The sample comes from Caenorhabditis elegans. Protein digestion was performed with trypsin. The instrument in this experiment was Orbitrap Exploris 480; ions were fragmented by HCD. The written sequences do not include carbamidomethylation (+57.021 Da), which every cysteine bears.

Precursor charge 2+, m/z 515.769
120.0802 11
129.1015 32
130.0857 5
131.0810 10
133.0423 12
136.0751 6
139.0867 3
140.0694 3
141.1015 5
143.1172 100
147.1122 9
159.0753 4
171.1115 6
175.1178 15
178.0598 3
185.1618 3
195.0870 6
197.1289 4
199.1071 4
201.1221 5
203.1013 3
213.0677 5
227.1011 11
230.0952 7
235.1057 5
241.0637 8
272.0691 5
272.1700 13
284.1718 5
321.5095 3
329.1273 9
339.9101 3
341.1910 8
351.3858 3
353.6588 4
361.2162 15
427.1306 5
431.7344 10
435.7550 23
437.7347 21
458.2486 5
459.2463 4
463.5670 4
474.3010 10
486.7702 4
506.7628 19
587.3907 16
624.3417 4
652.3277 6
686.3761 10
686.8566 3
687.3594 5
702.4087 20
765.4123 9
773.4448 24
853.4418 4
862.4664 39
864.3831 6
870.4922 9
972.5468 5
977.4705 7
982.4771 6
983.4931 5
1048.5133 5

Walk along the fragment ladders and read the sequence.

With m/z 515.769 and charge 2+, the precursor has a neutral mass of 1029.523 Da.

y series, reading in from the C-terminus, initial value water plus a proton (19.018):
y1 175.1178: +156.1000 = R
y 361.2162: +186.0984 = a gap consistent with W, or S + V
y 474.3010: +113.0848 = L/I
y 587.3907: +113.0897 = L/I
y 702.4087: +115.0180 = D
y 773.4448: +71.0361 = A
y 870.4922: +97.0474 = P
From the last y ion to the whole peptide (MH+): 160.04 = C(+57.02)

The steps fix CPADLL[gap 186.0984]R, where a mass stands for residues that they leave open. L is written for L/I.

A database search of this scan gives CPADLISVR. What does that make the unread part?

SV weighs 186.100, for the gap of 186.0984.
The peptide's calculated mass is 1029.528 Da.

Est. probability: 99%
What each peak is: 133.0423 -> a1 | 175.1178 -> y1 | 230.0952 -> a2 | 329.1273 -> b3 | 361.2162 -> y3 | 435.7550 -> y8 2+ | 474.3010 -> y4 | 506.7628 -> precursor-H2O 2+ | 587.3907 -> y5 | 702.4087 -> y6 | 773.4448 -> y7 | 870.4922 -> y8